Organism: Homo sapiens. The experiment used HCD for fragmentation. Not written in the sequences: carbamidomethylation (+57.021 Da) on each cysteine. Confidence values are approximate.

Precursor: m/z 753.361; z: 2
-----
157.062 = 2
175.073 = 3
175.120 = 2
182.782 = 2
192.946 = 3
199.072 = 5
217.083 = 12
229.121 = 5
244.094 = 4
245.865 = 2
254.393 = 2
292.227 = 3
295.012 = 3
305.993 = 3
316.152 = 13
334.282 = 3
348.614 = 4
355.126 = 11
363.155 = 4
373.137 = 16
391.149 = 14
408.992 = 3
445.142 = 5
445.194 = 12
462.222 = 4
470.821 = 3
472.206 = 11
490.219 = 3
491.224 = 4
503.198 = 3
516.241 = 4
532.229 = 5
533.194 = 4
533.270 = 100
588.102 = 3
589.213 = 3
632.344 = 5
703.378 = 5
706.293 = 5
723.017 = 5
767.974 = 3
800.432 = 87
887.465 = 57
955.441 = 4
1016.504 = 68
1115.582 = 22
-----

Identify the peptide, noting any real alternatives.
SSSEVESPAVPSSSR
Probability correct: 0.99
Other possibilities: none close

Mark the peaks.
y5 533.270
y8 800.432
y10 1016.504
y9 887.465
y11 1115.582
b4-H2O 373.137
b4 391.149
int SEV 316.152
int SEVE 445.194
int SE 217.083
b5-H2O 472.206
y6 632.344
int EV 229.121
y7 703.378
int SE-H2O 199.072
b7 706.293
b3-H2O 244.094
a4 363.155
a5 462.222
b10-H2O 955.441
y5-NH3 516.241
b5 490.219
b2 175.073
y1 175.120
b2-H2O 157.062

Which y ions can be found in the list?
y1, y5, y6, y7, y8, y9, y10 and y11.

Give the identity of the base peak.
The peak at m/z 533.270 is assigned to y5, which represents the last 5 residues (PSSSR), charge 1+.

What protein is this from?
Protein MCM10 homolog (MCM10, Q7L590), residues 587 to 601.

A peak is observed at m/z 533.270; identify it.
m/z 533.270, ion y5, the last 5 residues (PSSSR), charge 1+.